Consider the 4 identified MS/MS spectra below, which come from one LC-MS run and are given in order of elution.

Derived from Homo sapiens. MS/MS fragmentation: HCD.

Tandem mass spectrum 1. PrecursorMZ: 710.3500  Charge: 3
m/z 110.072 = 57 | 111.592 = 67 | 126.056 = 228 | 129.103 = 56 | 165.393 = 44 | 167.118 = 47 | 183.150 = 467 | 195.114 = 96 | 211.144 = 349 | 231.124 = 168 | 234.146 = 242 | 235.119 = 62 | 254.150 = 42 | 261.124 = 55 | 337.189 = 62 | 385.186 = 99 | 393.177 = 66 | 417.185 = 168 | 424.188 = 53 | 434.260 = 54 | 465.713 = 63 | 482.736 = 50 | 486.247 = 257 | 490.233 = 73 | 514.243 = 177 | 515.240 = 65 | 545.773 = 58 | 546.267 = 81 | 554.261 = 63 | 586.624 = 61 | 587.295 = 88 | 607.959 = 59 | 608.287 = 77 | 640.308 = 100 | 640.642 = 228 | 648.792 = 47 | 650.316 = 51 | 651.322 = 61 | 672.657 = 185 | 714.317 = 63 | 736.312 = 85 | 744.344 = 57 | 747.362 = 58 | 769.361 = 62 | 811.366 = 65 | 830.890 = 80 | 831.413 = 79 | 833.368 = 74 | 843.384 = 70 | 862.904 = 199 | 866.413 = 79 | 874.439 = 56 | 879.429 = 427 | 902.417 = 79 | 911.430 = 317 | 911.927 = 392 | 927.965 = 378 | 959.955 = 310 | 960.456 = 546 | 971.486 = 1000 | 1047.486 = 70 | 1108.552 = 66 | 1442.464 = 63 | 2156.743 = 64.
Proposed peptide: IPPPPM(ox)DEKHPYYNSISK
Match confidence: 0.90
Could also be: -
Theoretical neutral mass: 2128.0299 Da
Mass error: -0.8 ppm
Intensity explained: 64%
Order not fixed by the main ion series: P5-K9, Y12-N14, S15-I16, S17-K18
Fragment matches: 234.146 is y(2) +SK, 434.260 is y(4) +SI, 874.439 is y(7) +YYN, 971.486 is y(8) +P, 486.247 is y(8)++, 1108.552 is y(9) +H, 862.904 is y(14)++, 911.430 is y(15)++ +P, 607.959 is y(15)+++, 959.955 is y(16)++ +P, 640.308 is y(16)+++, 672.657 is y(17)+++ +P, 211.144 is b(2) +IP, 129.103 is y(1)-H2O, 545.773 is y(9)-H2O++, 546.267 is y(9)-NH3++, 879.429 is y(15)-CH4SO++, 902.417 is y(15)-H2O++, 183.150 is a(2), 424.188 is internal PYY, 714.317 is internal PPM(ox)DEK, 110.072 is Imm-H, 608.287 is y(15)+++ iso1, 640.642 is y(16)+++ iso1, 911.927 is y(15)++ iso1, 960.456 is y(16)++ iso1

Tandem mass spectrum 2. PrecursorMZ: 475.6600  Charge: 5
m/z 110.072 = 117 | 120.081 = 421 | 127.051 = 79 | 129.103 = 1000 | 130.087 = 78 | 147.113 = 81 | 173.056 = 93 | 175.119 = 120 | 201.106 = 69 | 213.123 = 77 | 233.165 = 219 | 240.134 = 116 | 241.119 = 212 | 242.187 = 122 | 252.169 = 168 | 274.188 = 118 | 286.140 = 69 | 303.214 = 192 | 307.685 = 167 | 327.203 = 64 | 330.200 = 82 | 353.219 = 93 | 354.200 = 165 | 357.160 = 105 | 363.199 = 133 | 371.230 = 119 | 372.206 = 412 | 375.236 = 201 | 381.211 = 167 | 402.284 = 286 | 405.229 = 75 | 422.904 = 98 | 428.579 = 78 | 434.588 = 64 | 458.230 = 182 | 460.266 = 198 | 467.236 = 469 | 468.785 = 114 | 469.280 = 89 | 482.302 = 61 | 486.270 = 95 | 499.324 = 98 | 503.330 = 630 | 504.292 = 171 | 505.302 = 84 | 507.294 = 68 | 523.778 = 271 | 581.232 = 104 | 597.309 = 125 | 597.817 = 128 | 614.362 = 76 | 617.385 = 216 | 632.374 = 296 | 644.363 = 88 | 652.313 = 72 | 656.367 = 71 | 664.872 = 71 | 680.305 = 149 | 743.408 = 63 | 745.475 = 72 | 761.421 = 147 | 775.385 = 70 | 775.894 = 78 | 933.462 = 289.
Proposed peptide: KELKPTKPMQFLGDEETVRK
Match confidence: 0.90
Could also be: -
Theoretical neutral mass: 2373.2726 Da
Mass error: -3.8 ppm
Intensity explained: 69%
Order not fixed by the main ion series: K1-L3, P5-K7, P8-Q10, G13-D14
Fragment matches: 147.113 is y(1) +K, 303.214 is y(2) +R, 402.284 is y(3) +V, 503.330 is y(4) +T, 252.169 is y(4)++, 632.374 is y(5) +E, 761.421 is y(6) +E, 381.211 is y(6)++, 933.462 is y(8) +GD, 467.236 is y(8)++, 523.778 is y(9)++ +L, 597.309 is y(10)++ +F, 775.385 is y(13)++ +PMQ, 371.230 is b(3) +KEL, 499.324 is b(4) +K, 664.872 is b(11)++, 129.103 is y(1)-H2O, 130.087 is y(1)-NH3, 614.362 is y(5)-H2O, 307.685 is y(5)-H2O++, 372.206 is y(6)-H2O++, 458.230 is y(8)-H2O++, 240.134 is b(2)-H2O, 241.119 is b(2)-NH3, 353.219 is b(3)-H2O, 354.200 is b(3)-NH3, 482.302 is b(4)-NH3, 656.367 is b(11)-NH3++, 173.056 is internal GD, 242.187 is internal LK, 286.140 is internal LGD, 327.203 is internal KPT, 357.160 is internal PMQ, 486.270 is internal ETVR, 120.081 is Imm-F, 775.894 is y(13)++ iso1

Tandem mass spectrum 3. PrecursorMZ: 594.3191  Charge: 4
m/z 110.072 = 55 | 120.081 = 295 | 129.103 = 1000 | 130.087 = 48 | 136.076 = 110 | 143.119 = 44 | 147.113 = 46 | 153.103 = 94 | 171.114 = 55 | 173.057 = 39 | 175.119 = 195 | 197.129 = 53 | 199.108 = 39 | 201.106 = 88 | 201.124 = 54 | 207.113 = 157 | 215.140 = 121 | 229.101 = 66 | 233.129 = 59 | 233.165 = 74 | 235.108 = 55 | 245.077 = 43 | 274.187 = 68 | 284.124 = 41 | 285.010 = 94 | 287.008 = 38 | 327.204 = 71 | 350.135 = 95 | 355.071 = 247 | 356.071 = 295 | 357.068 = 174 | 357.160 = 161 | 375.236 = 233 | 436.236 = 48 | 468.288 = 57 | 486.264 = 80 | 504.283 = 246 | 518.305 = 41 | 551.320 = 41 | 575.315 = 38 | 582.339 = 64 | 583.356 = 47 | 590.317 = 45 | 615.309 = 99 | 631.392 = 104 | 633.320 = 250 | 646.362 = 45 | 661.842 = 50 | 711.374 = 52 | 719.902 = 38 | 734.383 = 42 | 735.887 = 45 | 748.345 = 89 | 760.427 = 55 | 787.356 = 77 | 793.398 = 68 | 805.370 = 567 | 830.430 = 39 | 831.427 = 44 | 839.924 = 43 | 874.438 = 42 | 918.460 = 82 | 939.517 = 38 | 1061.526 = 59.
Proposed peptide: DKNLKPIKPM(ox)QFLGDEETVR
Match confidence: 0.90
Could also be: -
Theoretical neutral mass: 2373.2362 Da
Mass error: +4.7 ppm
Intensity explained: 36%
Order not fixed by the main ion series: D1-P6, I7-F12
Fragment matches: 175.119 is y(1) +R, 274.187 is y(2) +V, 375.236 is y(3) +T, 504.283 is y(4) +E, 633.320 is y(5) +E, 748.345 is y(6) +D, 805.370 is y(7) +G, 918.460 is y(8) +L, 839.924 is y(14)++, 486.264 is b(12)+++, 615.309 is y(5)-H2O, 787.356 is y(7)-H2O, 831.427 is y(14)-NH3++, 582.339 is b(10)-H2O++, 646.362 is b(11)-H2O++, 719.902 is b(12)-H2O++, 120.081 is Imm-F

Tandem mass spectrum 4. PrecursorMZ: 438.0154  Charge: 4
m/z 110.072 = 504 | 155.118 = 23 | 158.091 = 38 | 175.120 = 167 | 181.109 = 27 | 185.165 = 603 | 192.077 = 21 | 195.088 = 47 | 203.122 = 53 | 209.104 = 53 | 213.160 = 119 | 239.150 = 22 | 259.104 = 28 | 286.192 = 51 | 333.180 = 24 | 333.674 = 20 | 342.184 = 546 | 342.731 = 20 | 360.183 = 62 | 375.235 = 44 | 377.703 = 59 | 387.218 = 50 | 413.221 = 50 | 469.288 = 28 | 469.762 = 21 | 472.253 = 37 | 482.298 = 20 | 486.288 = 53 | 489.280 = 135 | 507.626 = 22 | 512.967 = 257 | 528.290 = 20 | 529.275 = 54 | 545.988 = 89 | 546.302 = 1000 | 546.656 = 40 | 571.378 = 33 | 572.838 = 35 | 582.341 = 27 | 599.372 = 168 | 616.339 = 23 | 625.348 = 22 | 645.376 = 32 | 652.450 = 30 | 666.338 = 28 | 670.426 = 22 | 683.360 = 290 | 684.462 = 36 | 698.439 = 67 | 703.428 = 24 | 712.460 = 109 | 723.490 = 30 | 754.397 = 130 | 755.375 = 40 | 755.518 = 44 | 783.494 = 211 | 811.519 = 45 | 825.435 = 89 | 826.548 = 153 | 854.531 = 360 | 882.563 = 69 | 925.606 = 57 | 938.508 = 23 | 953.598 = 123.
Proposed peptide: KEGKRVLIAAHGNSLR
Match confidence: 0.90
Could also be: -
Theoretical neutral mass: 1748.0169 Da
Mass error: +8.9 ppm
Intensity explained: 64%
Order not fixed by the main ion series: K1-V6, S14-L15
Fragment matches: 175.120 is y(1) +R, 375.235 is y(3) +SL, 489.280 is y(4) +N, 546.302 is y(5) +G, 683.360 is y(6) +H, 342.184 is y(6)++, 754.397 is y(7) +A, 377.703 is y(7)++, 825.435 is y(8) +A, 413.221 is y(8)++, 469.762 is y(9)++ +I, 698.439 is b(6), 811.519 is b(7) +L, 158.091 is y(1)-NH3, 472.253 is y(4)-NH3, 528.290 is y(5)-H2O, 529.275 is y(5)-NH3, 666.338 is y(6)-NH3, 333.180 is y(6)-H2O++, 333.674 is y(6)-NH3++, 645.376 is y(12)-NH3++, 582.341 is b(5)-NH3, 181.109 is internal AH-CO, 185.165 is internal VL-CO, 195.088 is internal HG, 209.104 is internal AH, 213.160 is internal VL, 259.104 is internal GNS, 110.072 is Imm-H